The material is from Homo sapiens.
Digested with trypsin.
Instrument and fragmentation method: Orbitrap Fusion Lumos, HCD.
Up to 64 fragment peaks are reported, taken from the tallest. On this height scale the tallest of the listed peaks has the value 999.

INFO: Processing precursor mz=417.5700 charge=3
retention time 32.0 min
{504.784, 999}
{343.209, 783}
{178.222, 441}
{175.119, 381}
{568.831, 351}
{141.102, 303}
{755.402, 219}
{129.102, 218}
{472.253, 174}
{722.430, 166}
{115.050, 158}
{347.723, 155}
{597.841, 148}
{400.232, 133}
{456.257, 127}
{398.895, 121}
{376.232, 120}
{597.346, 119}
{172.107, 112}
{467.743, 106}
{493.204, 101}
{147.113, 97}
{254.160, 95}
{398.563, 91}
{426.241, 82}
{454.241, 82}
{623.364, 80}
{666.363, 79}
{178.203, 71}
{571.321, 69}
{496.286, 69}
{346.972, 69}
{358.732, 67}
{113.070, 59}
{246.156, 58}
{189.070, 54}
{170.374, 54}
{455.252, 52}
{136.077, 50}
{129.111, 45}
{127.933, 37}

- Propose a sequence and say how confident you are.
  K(gg)PRPSVEPAR
Confidence in the match: confident

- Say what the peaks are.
  172.11 -> y3 2+, 175.12 -> y1, 246.16 -> y2, 254.16 -> internal PR, 343.21 -> y3, 454.24 -> y4-H2O, 456.26 -> y8 2+, 472.25 -> y4, 504.78 -> y9 2+, 571.32 -> y5, 666.36 -> internal PRPSVE, 755.40 -> y7

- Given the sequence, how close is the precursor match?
  A theoretical m/z of 417.5703 puts the error at -0.8 ppm.

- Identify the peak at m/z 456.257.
  The peak at m/z 456.257 is y8 2+: the last 8 residues (RPSVEPAR), charge 2+.